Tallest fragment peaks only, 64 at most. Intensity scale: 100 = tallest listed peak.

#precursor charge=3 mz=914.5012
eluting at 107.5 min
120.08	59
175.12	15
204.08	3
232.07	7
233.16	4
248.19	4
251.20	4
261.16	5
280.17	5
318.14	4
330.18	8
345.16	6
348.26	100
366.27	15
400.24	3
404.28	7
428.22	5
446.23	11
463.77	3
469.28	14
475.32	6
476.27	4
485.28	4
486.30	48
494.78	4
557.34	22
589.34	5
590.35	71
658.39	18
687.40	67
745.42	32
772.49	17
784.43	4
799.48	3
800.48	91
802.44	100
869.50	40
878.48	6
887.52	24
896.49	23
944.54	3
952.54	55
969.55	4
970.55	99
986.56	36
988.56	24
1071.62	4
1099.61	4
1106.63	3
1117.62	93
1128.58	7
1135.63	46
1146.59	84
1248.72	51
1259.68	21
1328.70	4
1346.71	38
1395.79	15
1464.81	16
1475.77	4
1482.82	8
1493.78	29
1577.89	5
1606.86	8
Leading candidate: (tmtpro)-VADPISTFLFSIC(cam)ALGSTAPTLR (prob. 99%)
Modifications: a TMTpro tag on the N-terminus and carbamidomethylation on C13; Molecular formula: C118[13C]7H202N28[15N]2O36S; Theoretical neutral mass: 2740.4794 Da; Precursor mass error: +0.9 ppm; Explained intensity: 81%; Protein's organism: Rattus norvegicus; Neutral mass: 2740.482 Da; Order not shown by the fragments: A14-L15, P20-L22
Assignments: 175.12 = y1, 486.30 = y4, 557.34 = y5, 658.39 = y6, 745.42 = y7, 802.44 = y8, 986.56 = y10, 1146.59 = y11, 1259.68 = y12, 1346.71 = y13, 1493.78 = y14, 1606.86 = y15, 404.28 = b1, 475.32 = b2, 590.35 = b3, 687.40 = b4, 800.48 = b5, 887.52 = b6, 988.56 = b7, 1135.63 = b8, 1248.72 = b9, 1395.79 = b10, 1482.82 = b11, 469.28 = y4-NH3, 784.43 = y8-H2O, 1128.58 = y11-H2O, 1328.70 = y13-H2O, 1475.77 = y14-H2O, 869.50 = b6-H2O, 970.55 = b7-H2O, 1117.62 = b8-H2O, 1464.81 = b11-H2O, 1577.89 = b12-H2O, 772.49 = a5, 204.08 = int(C(cam)A-CO), 232.07 = int(C(cam)A), 233.16 = int(FL-CO), 261.16 = int(FL), 345.16 = int(IC(cam)A), 120.08 = imm. F

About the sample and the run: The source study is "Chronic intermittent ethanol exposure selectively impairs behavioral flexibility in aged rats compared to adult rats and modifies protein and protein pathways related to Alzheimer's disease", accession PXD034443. Species sampled: Rattus norvegicus. The protease here was trypsin. For these measurements the instrument was Q Exactive HF.